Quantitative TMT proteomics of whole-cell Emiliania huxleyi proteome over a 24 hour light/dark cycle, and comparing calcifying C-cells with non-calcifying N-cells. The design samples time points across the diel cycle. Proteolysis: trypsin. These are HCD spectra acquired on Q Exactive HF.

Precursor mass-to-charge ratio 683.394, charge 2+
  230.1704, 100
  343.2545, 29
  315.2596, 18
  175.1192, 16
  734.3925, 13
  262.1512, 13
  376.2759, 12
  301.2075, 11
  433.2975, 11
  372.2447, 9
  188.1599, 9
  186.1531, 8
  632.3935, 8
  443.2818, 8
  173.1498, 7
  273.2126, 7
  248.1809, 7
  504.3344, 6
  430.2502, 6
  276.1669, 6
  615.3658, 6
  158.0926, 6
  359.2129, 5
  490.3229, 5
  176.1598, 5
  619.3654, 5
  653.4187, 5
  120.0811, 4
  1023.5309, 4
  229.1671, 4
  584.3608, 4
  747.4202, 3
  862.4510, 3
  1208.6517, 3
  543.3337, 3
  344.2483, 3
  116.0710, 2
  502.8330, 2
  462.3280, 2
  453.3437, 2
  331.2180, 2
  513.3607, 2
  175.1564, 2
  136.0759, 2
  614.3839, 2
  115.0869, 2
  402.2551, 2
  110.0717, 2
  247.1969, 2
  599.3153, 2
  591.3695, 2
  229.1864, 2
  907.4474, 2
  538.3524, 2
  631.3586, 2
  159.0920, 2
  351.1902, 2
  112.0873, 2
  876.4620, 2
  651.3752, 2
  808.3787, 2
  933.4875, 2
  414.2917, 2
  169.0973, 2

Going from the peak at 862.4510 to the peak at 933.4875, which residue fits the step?
Gap: 71.0365 | Match: alanine (A) | Residue mass: 71.0371

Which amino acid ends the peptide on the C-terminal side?
Residue: lysine (K).

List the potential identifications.
1. [+229.1629]-LFEDQAGK[+229.1629] (prob. 99%)

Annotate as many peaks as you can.
y1 at 376.28 | y2 at 433.30 | y3 at 504.33 | y4 at 632.39 | y5 at 747.42 | y6 at 876.46 | y7 at 1023.53 | b1 at 343.25 | b2 at 490.32 | b3 at 619.37 | b4 at 734.39 | b5 at 862.45 | b6 at 933.49 | y4-H2O at 614.38 | y4-NH3 at 615.37 | a1 at 315.26 | a2 at 462.33 | a3 at 591.37 | Imm-F at 120.08 | cleaved tag at 230.17

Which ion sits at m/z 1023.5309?
Assignment for m/z 1023.5309: y7, i.e. the last 7 residues (FEDQAGK), charge 1+.